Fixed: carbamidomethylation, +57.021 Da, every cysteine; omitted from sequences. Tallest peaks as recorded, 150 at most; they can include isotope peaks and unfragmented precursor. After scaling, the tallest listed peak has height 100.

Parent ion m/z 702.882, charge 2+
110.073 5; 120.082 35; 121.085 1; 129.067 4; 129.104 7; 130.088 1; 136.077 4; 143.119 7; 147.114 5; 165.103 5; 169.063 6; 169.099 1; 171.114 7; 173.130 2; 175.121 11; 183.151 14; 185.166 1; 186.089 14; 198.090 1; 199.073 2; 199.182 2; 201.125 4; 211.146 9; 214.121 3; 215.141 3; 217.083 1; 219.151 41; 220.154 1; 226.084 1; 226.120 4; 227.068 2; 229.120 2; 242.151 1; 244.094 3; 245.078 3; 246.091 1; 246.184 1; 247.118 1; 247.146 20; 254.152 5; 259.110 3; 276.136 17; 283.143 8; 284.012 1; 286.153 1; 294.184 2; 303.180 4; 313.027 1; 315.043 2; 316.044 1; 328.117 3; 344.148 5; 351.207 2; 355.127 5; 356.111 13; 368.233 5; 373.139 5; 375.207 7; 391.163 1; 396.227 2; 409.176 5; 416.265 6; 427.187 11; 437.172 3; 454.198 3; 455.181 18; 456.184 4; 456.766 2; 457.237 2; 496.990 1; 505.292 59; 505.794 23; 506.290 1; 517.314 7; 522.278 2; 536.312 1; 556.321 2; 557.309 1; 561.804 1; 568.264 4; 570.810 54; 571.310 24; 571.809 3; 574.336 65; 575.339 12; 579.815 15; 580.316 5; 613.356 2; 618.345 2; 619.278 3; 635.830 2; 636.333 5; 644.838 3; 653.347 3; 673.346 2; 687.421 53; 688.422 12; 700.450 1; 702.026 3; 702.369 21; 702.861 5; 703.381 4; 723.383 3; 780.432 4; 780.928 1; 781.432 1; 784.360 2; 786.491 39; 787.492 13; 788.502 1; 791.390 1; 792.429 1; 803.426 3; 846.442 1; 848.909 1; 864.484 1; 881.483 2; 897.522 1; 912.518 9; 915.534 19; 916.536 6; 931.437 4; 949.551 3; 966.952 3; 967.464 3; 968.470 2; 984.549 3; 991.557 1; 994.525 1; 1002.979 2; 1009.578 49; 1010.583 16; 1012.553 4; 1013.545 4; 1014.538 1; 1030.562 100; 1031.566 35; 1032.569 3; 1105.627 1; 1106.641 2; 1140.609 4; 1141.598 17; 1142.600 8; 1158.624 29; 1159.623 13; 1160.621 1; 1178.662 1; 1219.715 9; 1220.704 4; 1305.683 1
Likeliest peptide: VFQN(deam)EVLGTLQR
Chance of being right: 99%
Modifications: deamidation on N4; Calculated mass: 1403.7409 Da; Matched intensity: 62%; Bonds covered: 11 of 11; From protein: Translation initiation factor eIF2B subunit epsilon (EIF2B5, Q13144); Protein's organism: Homo sapiens; Measured neutral mass: 1403.749 Da
Peak identities:
* 1030.562 = y9+
* 574.336 = y5+
* 570.810 = y10-H2O++
* 687.421 = y6+
* 219.151 = a2+
* 786.491 = y7+
* 1031.566 = y9+ isotope
* 120.082 = imm(F)
* 1158.624 = y10+
* 571.310 = y10-H2O++ isotope
* 247.146 = b2+
* 915.534 = y8+
* 1141.598 = y10-NH3+
* 276.136 = int FQ
* 579.815 = y10++
* 1159.623 = y10+ isotope
* 787.492 = y7+ isotope
* 575.339 = y5+ isotope
* 688.422 = y6+ isotope
* 175.121 = y1+
* 1142.600 = y10-NH3+ isotope
* 375.207 = b3+
* 517.314 = y4+
* 171.114 = int LG
* 143.119 = int LG-CO
* 416.265 = y3+
* 916.536 = y8+ isotope
* 355.127 = int QN(deam)E-H2O
* 373.139 = int QN(deam)E
* 580.316 = y10++ isotope
* 344.148 = int N(deam)EV
* 1013.545 = y9-NH3+
* 1140.609 = y10-H2O+
* 303.180 = y2+
* 1012.553 = y9-H2O+
* 201.125 = int EV-CO
* 644.838 = y11-NH3++
* 653.347 = y11++
* 571.809 = y10-H2O++ 2nd isotope
* 244.094 = int QN(deam)
* 619.278 = b5+
* 1032.569 = y9+ 2nd isotope
* 245.078 = int N(deam)E
* 215.141 = int TL
* 556.321 = y5-H2O+
* 227.068 = int N(deam)E-H2O
* 229.120 = int EV
* 457.237 = int N(deam)EVL
* 897.522 = y8-H2O+
* 220.154 = a2+ isotope
* 1160.621 = y10+ 2nd isotope
* 391.163 = int FQN(deam)
* 217.083 = int N(deam)E-CO
* 557.309 = y5-NH3+
* 242.151 = int LQ
* 788.502 = y7+ 2nd isotope
* 286.153 = y2-NH3+
* 121.085 = imm(F) isotope
* 1305.683 = y11+

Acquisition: The sample analysed here came from Homo sapiens. Digestion of the proteins employed trypsin. Fragmentation technique: HCD.